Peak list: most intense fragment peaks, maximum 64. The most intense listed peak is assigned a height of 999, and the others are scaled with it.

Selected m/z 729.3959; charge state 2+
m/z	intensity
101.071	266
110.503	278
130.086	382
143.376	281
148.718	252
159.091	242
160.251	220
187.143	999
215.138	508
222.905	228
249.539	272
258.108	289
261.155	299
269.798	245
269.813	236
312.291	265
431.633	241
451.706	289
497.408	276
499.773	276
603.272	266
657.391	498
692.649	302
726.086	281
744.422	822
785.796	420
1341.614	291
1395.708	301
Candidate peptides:
  TLEQEISPTVVNK | 0.90
PTMs: none
Chemical formula: C63H108N16O23
Calculated monoisotopic mass: 1456.7773 Da
Matched intensity: 40%
Cleavages seen: 4 of 12
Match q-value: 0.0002
Observed mass: 1456.777 Da
Explained peaks: immonium Q 101.071, y1-NH3 130.086, a2 187.143, b2 215.138, y2 261.155, y6 657.391, y7 744.422

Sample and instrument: The sample derives from Sparus aurata. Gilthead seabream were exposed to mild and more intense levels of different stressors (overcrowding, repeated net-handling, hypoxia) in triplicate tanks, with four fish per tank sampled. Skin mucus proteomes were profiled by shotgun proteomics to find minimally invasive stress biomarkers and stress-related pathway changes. Sample details: material: skin mucus; treatment: hypoxia. Enzymatic digestion was performed using trypsin. Measured on Q Exactive.